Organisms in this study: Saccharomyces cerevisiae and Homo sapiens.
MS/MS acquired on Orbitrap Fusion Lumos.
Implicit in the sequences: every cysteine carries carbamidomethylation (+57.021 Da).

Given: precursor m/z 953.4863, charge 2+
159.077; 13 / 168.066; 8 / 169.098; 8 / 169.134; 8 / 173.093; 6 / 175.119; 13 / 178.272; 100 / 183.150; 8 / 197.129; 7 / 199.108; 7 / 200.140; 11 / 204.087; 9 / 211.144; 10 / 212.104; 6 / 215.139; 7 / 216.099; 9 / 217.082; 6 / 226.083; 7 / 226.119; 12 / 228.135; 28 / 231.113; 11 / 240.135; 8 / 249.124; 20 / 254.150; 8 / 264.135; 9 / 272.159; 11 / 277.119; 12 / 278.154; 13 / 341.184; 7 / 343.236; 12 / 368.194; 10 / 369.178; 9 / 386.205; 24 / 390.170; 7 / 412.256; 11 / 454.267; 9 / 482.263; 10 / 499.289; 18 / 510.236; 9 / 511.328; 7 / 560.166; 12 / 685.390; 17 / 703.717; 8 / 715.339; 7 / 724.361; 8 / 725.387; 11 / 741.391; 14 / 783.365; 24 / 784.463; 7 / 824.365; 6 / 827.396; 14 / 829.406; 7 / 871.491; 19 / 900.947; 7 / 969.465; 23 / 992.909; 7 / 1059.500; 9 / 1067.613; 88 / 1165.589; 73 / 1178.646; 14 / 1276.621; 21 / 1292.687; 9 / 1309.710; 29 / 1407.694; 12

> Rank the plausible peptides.
SALNLNQPVSVSSVS[Phospho]PVK
Estimated confidence: almost certain
Not ruled out: none close

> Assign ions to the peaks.
b2 = 159.077, int PV-CO = 169.134, int PV = 197.129, int LN-CO = 200.140, int QP = 226.119, int LN = 228.135, b3-H2O = 254.150, b3 = 272.159, y3 = 343.236, b4-H2O = 368.194, b4-NH3 = 369.178, b4 = 386.205, y4-H3PO4 = 412.256, b5-NH3 = 482.263, b5 = 499.289, y4 = 510.236, y5-H3PO4 = 511.328, y7-H3PO4 = 685.390, b7-NH3 = 724.361, b7 = 741.391, y7 = 783.365, y8-H3PO4 = 784.463, y9-H3PO4 = 871.491, y9 = 969.465, y11-H3PO4 = 1067.613, y11 = 1165.589, y12-NH3 = 1276.621, y13-H3PO4 = 1309.710, y13 = 1407.694

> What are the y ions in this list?
y3, y4, y7, y9, y11 and y13.

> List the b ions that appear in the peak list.
b2, b3, b4, b5 and b7.

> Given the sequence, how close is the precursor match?
Against the calculated m/z of 953.4877, the error is -1.5 ppm.

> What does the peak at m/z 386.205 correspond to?
At m/z 386.205: b4, corresponding to the first 4 residues (SALN), charge 1+.